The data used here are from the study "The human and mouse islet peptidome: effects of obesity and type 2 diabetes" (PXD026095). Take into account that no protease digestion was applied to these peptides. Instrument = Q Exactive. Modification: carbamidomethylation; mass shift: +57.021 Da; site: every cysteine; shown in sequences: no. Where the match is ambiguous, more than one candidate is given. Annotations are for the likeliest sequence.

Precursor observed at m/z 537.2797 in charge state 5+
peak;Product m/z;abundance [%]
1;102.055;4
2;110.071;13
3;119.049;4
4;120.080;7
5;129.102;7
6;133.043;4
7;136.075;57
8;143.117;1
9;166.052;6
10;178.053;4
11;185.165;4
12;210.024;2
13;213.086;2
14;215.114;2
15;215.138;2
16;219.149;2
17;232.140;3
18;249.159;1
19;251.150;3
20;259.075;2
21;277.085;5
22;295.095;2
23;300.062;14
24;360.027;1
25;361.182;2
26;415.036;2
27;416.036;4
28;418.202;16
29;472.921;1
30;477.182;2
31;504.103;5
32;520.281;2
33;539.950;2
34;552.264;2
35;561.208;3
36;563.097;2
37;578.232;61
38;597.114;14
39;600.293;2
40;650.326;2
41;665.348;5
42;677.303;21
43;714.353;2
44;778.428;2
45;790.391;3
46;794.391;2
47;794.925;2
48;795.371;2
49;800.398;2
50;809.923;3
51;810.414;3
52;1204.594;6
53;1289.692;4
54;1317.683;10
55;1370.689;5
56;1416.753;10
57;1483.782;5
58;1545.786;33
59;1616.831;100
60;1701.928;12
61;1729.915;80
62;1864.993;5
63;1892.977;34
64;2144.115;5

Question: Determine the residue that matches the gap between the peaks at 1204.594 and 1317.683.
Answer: Gap: 113.089 | Match: leucine or isoleucine (L/I) | Residue mass: 113.084

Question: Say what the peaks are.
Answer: y_2 (232.140), y_3 (361.182), y_4 (418.202), y_5 (578.232), y_6 (677.303), y_7 (790.391), b_10 (1204.594), b_11 (1317.683), b_12 (1416.753), b_12(3+) (472.921), b_13 (1545.786), b_14 (1616.831), b_15 (1729.915), b_16 (1892.977), y_2-NH3 (215.114), y_5-NH3 (561.208), b_14-NH3(2+) (800.398), a_2 (219.149), a_11 (1289.692), a_15 (1701.928), a_16 (1864.993), int HL (251.150), Imm-E (102.055), Imm-H (110.071), Imm-F (120.080), Imm-C(cam) (133.043), Imm-Y (136.075)

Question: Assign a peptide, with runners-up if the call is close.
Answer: FVKQHLCGPHLVEALYLVCGERG (very strong, 99%)

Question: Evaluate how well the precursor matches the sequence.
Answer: With a calculated m/z of 537.2787, the error comes to +1.9 ppm.

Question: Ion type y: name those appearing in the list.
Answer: y2, y3, y4, y5, y6 and y7.

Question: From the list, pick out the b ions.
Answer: b10, b11, b12, b13, b14, b15 and b16.

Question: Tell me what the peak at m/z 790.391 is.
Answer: The ion observed at m/z 790.391 is y_7. It represents the last 7 residues (LVCGERG), charge 1+.